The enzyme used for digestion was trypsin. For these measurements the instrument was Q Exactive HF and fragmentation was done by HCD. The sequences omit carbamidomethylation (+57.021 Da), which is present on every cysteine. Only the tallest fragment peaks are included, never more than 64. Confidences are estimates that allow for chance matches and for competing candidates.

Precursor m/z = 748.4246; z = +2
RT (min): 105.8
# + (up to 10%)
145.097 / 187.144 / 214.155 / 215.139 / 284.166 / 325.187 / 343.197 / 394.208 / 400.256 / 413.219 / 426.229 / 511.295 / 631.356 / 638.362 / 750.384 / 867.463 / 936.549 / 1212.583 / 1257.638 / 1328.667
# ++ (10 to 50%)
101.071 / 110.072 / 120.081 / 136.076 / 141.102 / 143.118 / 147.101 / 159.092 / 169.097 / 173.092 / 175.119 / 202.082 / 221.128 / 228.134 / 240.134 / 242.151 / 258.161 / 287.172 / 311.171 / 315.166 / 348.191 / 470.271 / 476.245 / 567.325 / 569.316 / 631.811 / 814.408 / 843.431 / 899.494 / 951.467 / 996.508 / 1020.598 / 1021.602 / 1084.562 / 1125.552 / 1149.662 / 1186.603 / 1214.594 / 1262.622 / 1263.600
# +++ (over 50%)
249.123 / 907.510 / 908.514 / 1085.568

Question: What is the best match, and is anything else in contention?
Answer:
#1 TFVQLPLQSAVHR	confident

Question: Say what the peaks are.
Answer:
mz,ion
101.071,immonium Q
110.072,immonium H
120.081,immonium F
175.119,y1
221.128,a2
249.123,b2
348.191,b3
476.245,b4
569.316,y5
907.510,y8
1020.598,y9